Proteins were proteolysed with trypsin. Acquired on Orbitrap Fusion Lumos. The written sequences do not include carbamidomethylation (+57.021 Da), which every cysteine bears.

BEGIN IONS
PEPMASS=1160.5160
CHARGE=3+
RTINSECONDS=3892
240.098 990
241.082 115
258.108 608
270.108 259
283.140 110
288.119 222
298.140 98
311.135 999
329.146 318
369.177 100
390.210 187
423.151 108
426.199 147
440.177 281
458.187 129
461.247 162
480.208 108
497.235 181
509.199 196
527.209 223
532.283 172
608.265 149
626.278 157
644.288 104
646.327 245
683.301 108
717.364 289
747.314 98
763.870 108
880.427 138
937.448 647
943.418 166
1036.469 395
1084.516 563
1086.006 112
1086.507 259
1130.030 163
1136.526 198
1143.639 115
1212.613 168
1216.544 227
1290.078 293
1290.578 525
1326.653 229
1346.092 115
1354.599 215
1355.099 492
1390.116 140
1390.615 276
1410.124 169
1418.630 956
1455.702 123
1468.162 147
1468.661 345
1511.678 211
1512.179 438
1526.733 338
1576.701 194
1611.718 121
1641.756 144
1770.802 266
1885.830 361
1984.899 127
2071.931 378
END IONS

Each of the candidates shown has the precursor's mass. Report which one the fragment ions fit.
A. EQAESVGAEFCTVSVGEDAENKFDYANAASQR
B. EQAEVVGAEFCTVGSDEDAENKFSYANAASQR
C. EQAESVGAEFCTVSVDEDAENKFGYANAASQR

C = EQAESVGAEFCTVSVDEDAENKFGYANAASQR. A count of matched b and y ions gives 25 for A, 11 for B and 34 for C.

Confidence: near certain, 99%
Fragment ions: b2-H2O 240.098; b2-NH3 241.082; b2 258.108; int. AES-H2O 270.108; int. AES 288.119; b3-H2O 311.135; b3 329.146; y3 390.210; b4-H2O 440.177; b4 458.187; y4 461.247; b5-H2O 527.209; y5 532.283; b6-H2O 626.278; b6 644.288; y6 646.327; b7-H2O 683.301; y7 717.364; y14++ 763.870; y8 880.427; y9 937.448; y17++ 943.418; y19++ 1036.469; y10 1084.516; y20++ 1086.006; y20++ isotope 1086.507; y21++ 1136.526; y11 1212.613; y22++ 1216.544; y23++ 1290.078; y23++ isotope 1290.578; y12 1326.653; y24-NH3++ 1346.092; y24++ 1354.599; y24++ isotope 1355.099; y25++ 1390.116; y25++ isotope 1390.615; y26-NH3++ 1410.124; y26++ 1418.630; y13 1455.702; y27++ 1468.162; y27++ isotope 1468.661; y28++ 1511.678; y28++ isotope 1512.179; y14 1526.733; b15-H2O 1576.701; y30++ 1611.718; y15 1641.756; y16 1770.802; y17 1885.830; y18 1984.899; y19 2071.931